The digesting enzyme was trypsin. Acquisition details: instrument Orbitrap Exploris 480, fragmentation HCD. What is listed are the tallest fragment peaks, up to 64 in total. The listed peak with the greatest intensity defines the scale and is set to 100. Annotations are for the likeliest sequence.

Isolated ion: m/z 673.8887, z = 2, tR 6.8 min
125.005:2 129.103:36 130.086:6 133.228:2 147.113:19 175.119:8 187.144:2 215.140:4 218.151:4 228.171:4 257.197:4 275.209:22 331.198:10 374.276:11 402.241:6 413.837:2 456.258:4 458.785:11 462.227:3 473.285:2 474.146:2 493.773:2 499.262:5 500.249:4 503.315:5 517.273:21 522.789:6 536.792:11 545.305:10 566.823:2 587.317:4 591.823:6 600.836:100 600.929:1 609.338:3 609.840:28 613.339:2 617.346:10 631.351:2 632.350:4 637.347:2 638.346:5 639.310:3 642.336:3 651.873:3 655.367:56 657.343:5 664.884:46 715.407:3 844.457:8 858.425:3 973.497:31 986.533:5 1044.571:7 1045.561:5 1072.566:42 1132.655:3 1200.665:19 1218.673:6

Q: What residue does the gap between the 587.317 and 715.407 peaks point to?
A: The gap is 128.090, which matches lysine (K), residue mass 128.095.

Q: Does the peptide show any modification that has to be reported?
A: No, none.

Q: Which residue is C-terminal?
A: Lysine, written K.

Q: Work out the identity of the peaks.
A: [(147.113, "y1 +K"), (275.209, "y2 +K"), (374.276, "y3 +V"), (503.315, "y4 +E"), (458.785, "y7 2+ +RKE"), (566.823, "y9 2+ +TD"), (617.346, "y10 2+ +T"), (215.140, "b2 +IT"), (587.317, "b5 +TDR"), (715.407, "b6 +K"), (844.457, "b7 +E"), (973.497, "b8 +E"), (1072.566, "b9 +V"), (536.792, "b9 2+"), (1200.665, "b10 +K"), (600.836, "b10 2+"), (129.103, "y1-H2O"), (130.086, "y1-NH3"), (257.197, "y2-H2O"), (591.823, "b10-H2O 2+"), (187.144, "a2"), (1044.571, "a9"), (664.884, "parent-H2O 2+"), (228.171, "internal VK")]

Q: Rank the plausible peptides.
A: ITTDRKEEVKK, confident, 99%

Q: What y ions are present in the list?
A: y1, y2, y3, y4, y7, y9 and y10.

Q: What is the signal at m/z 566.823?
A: Ion: y9 2+. m/z: 566.823. Corresponds to the last 9 residues (TDRKEEVKK), charge 2+.